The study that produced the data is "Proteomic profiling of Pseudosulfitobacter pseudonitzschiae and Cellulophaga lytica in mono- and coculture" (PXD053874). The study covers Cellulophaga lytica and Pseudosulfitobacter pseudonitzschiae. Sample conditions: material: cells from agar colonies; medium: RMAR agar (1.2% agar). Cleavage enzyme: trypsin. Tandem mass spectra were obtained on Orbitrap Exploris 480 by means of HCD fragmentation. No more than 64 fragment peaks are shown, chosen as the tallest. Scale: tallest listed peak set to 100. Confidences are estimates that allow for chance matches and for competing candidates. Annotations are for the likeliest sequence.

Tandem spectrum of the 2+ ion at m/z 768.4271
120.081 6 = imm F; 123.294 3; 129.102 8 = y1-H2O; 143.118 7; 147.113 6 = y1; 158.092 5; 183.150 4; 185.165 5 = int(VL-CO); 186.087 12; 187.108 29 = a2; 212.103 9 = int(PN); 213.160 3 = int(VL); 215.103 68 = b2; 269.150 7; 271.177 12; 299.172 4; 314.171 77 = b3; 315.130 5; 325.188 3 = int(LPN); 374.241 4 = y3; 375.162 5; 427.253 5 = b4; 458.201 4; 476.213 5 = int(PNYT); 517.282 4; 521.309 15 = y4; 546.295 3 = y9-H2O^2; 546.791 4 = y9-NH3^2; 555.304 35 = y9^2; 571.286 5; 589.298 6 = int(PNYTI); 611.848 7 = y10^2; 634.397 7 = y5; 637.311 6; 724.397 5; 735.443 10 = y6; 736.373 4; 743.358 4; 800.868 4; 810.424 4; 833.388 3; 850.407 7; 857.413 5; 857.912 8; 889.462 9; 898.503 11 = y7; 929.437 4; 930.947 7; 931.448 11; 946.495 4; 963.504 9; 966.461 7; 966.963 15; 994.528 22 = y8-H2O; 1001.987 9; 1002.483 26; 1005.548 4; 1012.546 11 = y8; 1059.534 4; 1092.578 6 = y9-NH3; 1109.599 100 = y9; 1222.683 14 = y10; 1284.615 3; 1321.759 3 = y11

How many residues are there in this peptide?
The peptide is 13 residues long.

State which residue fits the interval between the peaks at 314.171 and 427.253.
The gap is 113.082, which matches leucine or isoleucine (L/I), residue mass 113.084.

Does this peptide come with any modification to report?
No.

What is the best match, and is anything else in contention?
DVVLPNYTIFNIK
Estimated confidence: 0.99

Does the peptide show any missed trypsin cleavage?
Count: 0.

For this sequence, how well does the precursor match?
The calculated m/z is 768.4270, so the error is +0.1 ppm.

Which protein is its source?
OmpA/MotB domain protein (Celly_1907, F0RCN3, Cellulophaga lytica), residues 137 to 149.